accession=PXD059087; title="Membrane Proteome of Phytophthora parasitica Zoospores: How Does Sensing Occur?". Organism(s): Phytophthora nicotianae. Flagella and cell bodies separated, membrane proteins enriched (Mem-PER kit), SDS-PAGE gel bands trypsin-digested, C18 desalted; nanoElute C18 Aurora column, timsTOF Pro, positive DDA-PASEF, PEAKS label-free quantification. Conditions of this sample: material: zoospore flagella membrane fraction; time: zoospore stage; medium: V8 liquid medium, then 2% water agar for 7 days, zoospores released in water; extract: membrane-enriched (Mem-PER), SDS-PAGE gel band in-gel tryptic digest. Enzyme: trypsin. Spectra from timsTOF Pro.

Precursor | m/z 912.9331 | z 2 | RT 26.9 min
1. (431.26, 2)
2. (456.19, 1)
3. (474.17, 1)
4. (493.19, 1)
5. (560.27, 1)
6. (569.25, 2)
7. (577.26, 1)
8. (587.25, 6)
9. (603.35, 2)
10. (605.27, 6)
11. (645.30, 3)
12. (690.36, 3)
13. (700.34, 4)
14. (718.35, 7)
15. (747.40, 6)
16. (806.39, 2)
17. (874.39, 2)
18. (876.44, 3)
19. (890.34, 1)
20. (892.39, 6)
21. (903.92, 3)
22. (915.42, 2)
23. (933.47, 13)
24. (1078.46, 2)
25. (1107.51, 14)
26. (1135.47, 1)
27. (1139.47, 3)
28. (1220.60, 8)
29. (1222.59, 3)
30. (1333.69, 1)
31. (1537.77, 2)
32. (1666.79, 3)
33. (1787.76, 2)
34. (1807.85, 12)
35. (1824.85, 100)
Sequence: GTMDSILC[Propionamide]GEGSTANVAK (highly likely)
PTMs: propionamide on C8
Elemental formula: C73H125N21O29S2
Calculated mass: 1823.8393 Da
Matched intensity: 83%
Precursor neutral mass: 1823.852 Da
Fragment ions: y4 (431.26) | y6 (603.35) | y8 (747.40) | y9 (876.44) | y10 (933.47) | y11 (1107.51) | y12 (1220.60) | y13 (1333.69) | y16 (1666.79) | b6 (605.27) | b7 (718.35) | b8 (892.39) | b10 (1078.46) | b11 (1135.47) | b5-H2O (474.17) | b6-H2O (587.25) | b7-H2O (700.34) | b8-H2O (874.39) | a6 (577.26) | prec-H2O²⁺ (903.92) | prec (1824.85)